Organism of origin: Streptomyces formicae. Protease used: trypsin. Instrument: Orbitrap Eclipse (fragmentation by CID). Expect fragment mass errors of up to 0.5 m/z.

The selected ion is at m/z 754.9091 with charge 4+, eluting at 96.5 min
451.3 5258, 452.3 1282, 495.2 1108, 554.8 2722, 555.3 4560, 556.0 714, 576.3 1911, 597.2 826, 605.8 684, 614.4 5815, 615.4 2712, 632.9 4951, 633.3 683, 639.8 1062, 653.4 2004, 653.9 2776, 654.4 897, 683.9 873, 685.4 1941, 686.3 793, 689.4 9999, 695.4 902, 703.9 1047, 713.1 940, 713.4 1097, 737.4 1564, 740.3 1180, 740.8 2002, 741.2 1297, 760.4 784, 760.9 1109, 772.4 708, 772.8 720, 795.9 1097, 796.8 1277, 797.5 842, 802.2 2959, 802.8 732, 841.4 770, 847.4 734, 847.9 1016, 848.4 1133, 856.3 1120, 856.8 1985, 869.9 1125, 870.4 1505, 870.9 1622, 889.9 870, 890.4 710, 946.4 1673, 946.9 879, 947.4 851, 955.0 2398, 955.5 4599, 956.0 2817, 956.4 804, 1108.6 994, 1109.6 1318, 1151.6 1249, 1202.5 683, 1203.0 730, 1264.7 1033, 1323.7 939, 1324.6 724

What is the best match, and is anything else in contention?
[+304.2071]-VVDENTFTITLNSGIPYYAYK[+304.2071]
Confidence in the match: 99%

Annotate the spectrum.
y1 (451.3), y1 isotope (452.3), y6++ (554.8), b8++ (605.8), y2 (614.4), y2 isotope (615.4), y8++ (639.8), y3 (685.4), y3 isotope (686.3), b10-H2O++ (703.9), b10++ (713.1), y10++ (740.8), b11-H2O++ (760.4), y12++ (847.9), y4 (848.4), b13++ (869.9), b15++ (955.5), y6 (1108.6), b7 (1109.6), b9 (1323.7), b9 isotope (1324.6)

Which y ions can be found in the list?
y1, y2, y3, y4, y6, y8, y10 and y12.

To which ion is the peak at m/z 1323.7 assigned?
At m/z 1323.7 the ion is b9, which denotes the first 9 residues (VVDENTFTI), charge 1+.